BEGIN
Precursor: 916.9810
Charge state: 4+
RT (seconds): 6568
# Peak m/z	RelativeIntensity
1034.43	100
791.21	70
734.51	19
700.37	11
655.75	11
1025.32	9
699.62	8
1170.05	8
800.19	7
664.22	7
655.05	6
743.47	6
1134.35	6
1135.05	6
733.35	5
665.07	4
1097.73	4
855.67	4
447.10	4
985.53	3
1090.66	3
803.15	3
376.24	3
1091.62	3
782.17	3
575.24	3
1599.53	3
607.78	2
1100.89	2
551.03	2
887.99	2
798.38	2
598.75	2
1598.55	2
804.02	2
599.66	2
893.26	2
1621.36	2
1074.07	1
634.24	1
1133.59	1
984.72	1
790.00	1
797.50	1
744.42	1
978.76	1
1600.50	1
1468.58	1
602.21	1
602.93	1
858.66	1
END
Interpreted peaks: 376.24 = y1 | 447.10 = y2 | 575.24 = y3 | 803.15 = y5 | 733.35 = y11^2 | 1034.43 = y16^2 | 1090.66 = y17^2 | 1134.35 = y18^2 | 1170.05 = y19^2 | 782.17 = b6 | 607.78 = b10^2 | 700.37 = b12^2 | 1025.32 = y16-17^2 or y16-18^2 | 804.02 = y5 13C
Sequences that fit:
1) [TMT6plex]-VAPLATTEDSLASIPFIDEPTS[Phospho]PSIDLQAK[TMT6plex], 90%
2) [TMT6plex]-VAPLATTEDSLASIPFIDEPTSPS[Phospho]IDLQAK[TMT6plex], 5%
Positional isomers that this scan does not fully resolve.
Molecular formula: C155[13C]8H265N34[15N]2O56P; Matched intensity: 45%; Backbone bonds with an ion: 11 of 29; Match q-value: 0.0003; Species: Mus musculus; Observed mass: 3663.895 Da; Residues whose order the peaks leave open: V1-T6, T7-S10, P15-E19, P20-I25, D26-L27

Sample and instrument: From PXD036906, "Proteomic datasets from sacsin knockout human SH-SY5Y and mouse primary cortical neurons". The analysed material came from Mus musculus. Digestion: trypsin. Fragment ions were generated by CID. MS2 resolution: low (0.5 m/z tolerance).